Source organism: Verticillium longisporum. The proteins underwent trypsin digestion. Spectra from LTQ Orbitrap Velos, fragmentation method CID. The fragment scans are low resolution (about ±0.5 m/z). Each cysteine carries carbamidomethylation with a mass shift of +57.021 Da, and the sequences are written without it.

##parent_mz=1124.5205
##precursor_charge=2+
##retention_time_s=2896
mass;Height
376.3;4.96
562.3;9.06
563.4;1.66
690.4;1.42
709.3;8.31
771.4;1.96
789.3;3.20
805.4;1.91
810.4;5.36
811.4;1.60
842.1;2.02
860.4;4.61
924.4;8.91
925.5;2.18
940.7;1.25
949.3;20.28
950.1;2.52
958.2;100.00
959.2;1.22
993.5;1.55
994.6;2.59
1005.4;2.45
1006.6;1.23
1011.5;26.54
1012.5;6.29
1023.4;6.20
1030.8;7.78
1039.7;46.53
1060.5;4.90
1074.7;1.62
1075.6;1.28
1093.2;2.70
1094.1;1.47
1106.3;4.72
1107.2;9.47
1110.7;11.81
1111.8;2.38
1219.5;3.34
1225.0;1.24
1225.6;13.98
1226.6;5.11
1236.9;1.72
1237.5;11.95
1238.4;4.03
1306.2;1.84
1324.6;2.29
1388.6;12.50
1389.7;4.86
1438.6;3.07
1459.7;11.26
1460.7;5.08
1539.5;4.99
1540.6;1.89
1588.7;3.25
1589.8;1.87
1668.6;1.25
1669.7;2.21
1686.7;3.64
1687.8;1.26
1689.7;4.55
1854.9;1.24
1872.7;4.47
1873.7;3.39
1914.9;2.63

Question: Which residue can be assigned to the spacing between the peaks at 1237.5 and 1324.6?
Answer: Here the gap is 87.1, a match for serine (S) with its residue mass of 87.0.

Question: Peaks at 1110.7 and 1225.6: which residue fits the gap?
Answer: Here the gap is 114.9, a match for aspartate (D) with its residue mass of 115.0.

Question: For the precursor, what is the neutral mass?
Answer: Subtract 1.00728 from the m/z and multiply the result by 2: 2247.026 Da.

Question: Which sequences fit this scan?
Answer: VAYPQTEAYDVSNTFWSNR (confidence 0.99)

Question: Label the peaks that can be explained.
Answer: 376.3 is y3+; 562.3 is y4+; 563.4 is y4+ iso1; 709.3 is y5+; 771.4 is b7-H2O+; 789.3 is b7+; 810.4 is y6+; 811.4 is y6+ iso1; 860.4 is b8+; 924.4 is y7+; 925.5 is y7+ iso1; 949.3 is y16-H2O++ or y16-NH3++; 958.2 is y16++; 994.6 is y8-NH3+; 1005.4 is b9-H2O+; 1011.5 is y8+; 1012.5 is y8+ iso1; 1023.4 is b9+; 1039.7 is y17++; 1110.7 is y9+; 1111.8 is y9+ iso1; 1219.5 is b11-H2O+; 1225.6 is y10+; 1226.6 is y10+ iso1; 1237.5 is b11+; 1238.4 is b11+ iso1; 1324.6 is b12+; 1388.6 is y11+; 1389.7 is y11+ iso1; 1438.6 is b13+; 1459.7 is y12+; 1460.7 is y12+ iso1; 1539.5 is b14+; 1540.6 is b14+ iso1; 1588.7 is y13+; 1589.8 is y13+ iso1; 1669.7 is b15-NH3+; 1686.7 is b15+; 1687.8 is b15+ iso1; 1689.7 is y14+; 1854.9 is b16-H2O+; 1872.7 is b16+; 1873.7 is b16+ iso1; 1914.9 is y16+